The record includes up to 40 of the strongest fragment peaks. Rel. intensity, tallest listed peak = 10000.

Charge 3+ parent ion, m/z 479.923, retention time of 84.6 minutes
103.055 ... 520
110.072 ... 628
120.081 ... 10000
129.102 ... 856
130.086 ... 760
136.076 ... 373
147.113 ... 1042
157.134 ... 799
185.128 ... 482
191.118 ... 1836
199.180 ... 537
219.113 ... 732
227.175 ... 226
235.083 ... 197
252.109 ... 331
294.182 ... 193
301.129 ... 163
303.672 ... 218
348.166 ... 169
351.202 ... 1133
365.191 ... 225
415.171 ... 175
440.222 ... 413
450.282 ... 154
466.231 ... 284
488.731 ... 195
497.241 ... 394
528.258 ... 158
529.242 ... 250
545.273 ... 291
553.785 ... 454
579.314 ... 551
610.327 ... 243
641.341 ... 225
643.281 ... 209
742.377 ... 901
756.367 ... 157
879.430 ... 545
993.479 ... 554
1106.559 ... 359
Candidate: FAILNHYLDGFK
Certainty: high
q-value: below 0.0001 | Protein match: Oligoendopeptidase F (pepF, A0AAX1K545) | Location: 439-450 | Protein's organism: Streptococcus mutans
Peaks accounted for:
120.081 F immonium
191.118 a2
351.202 y3
147.113 y1
742.377 y6
129.102 y1-H2O
157.134 int(AI-CO)
130.086 y1-NH3
219.113 b2
110.072 H immonium
993.479 y8
579.314 y5
879.430 y7
199.180 int(IL-CO)
185.128 int(AI)
553.785 y9^2
440.222 y7^2
497.241 y8^2
136.076 Y immonium
1106.559 y9
252.109 int(NH)
545.273 y9-NH3^2
466.231 y4
529.242 int(HYLD)
610.327 y10^2
227.175 int(IL)
365.191 int(LNH)
488.731 y8-NH3^2
294.182 y2
415.171 int(NHY)
301.129 int(HY)
528.258 int(LNHY)

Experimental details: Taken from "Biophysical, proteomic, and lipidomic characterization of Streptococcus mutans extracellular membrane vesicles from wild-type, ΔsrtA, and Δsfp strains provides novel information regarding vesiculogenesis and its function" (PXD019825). The sample material stems from Streptococcus mutans serotype C. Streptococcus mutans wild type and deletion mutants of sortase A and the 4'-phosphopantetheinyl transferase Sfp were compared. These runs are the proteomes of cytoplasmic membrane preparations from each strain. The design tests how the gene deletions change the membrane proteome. Conditions of this sample: material: cytoplasmic membrane; medium: Terleckyj defined medium; genotype: wild type. Proteins were subjected to digestion with trypsin. The peptides were measured on Q Exactive HF.